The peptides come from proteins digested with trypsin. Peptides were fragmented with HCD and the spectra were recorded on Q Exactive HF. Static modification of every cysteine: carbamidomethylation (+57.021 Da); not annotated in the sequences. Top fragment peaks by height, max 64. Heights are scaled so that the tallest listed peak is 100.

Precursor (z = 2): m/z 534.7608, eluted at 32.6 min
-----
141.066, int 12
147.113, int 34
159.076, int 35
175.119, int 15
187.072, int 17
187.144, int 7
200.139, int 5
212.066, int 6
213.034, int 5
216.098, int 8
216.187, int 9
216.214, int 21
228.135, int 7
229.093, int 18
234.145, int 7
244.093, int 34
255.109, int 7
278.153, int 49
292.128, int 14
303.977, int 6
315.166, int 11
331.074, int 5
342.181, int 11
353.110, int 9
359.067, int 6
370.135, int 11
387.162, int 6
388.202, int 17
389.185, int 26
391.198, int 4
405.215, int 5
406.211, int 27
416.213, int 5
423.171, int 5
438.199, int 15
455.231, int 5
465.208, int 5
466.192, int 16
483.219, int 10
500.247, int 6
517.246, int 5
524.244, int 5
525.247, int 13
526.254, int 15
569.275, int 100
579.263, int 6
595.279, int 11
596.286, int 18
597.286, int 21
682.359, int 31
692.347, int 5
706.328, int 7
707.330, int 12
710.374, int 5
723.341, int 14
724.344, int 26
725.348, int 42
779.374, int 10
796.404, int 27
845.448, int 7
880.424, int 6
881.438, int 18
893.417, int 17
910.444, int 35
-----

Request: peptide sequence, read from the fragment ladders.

For the precursor at m/z 534.7608 in charge state 2+, the neutral mass is 1067.507 Da.

We read the y series from the C-terminus, starting from water plus a proton (19.018):
y1 147.113: +128.095 = K
y2 278.153: +131.040 = M
y3 406.211: +128.058 = Q
y4 569.275: +163.064 = Y
y5 682.359: +113.084 = L/I
y6 796.404: +114.045 = N
y7 910.444: +114.040 = N
Intact peptide (MH+) less the final y ion: 158.07 = a gap that fits A + S, or G + T (order open)

b series read N-terminus first; origin at a proton (1.007):
b2 159.076: +158.069 = a gap that fits A + S, or G + T (order open)
b4 387.162: +228.086 = a gap that fits M + P, or N + N (order open)
b5 500.247: +113.085 = L/I

From these steps alone: {158.069}NNLYQMK. Read L as L or I.

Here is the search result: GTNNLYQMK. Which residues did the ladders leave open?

158.069: GT, 158.069 by calculation
Total: 1067.507 Da calculated, 1067.507 Da from the precursor.

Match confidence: 99%
Identified fragments:
b2-H2O+ 141.066
y1+ 147.113
b2+ 159.076
internal NL-CO 200.139
internal TN 216.098
internal NL 228.135
internal NN 229.093
b3-H2O+ 255.109
y2+ 278.153
internal YQ 292.128
b4-NH3+ 370.135
b4+ 387.162
y3-H2O+ 388.202
y3-NH3+ 389.185
internal NLY 391.198
internal LYQ 405.215
y3+ 406.211
internal YQM 423.171
b5-NH3+ 483.219
b5+ 500.247
y4+ 569.275
y5+ 682.359
y6-NH3+ 779.374
y6+ 796.404
y7-NH3+ 893.417
y7+ 910.444
Apparently also in the isolation window: DAGVQASFDR, 2+, precursor 533.25. Ions: y1+ 175.119, b2+ 187.072, b3+ 244.093, y4+ 524.244, y5+ 595.279, y6+ 723.341